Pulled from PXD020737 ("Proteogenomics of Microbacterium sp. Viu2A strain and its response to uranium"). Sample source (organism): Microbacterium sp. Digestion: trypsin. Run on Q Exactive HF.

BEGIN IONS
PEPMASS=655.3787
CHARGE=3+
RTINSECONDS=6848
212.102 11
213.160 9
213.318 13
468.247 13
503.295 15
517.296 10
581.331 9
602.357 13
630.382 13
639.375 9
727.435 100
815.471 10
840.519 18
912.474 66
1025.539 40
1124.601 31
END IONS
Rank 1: TAVFHALGDIVIPLEQIK (prob. 90%)
Chemical formula: C92H150N22O25
Theoretical neutral mass: 1963.1142 Da
Mass error: +0.0 ppm
Intensity explained: 64%
Bonds covered: 5 of 17
Observed mass: 1963.114 Da
Interpreted peaks: 727.44 -> y6 | 1025.54 -> b10 | 1124.60 -> b11 | 840.52 -> y7 | 468.25 -> internal-PLEQ | 630.38 -> y5 | 517.30 -> y4 | 581.33 -> internal-PLEQI | 213.16 -> internal-IV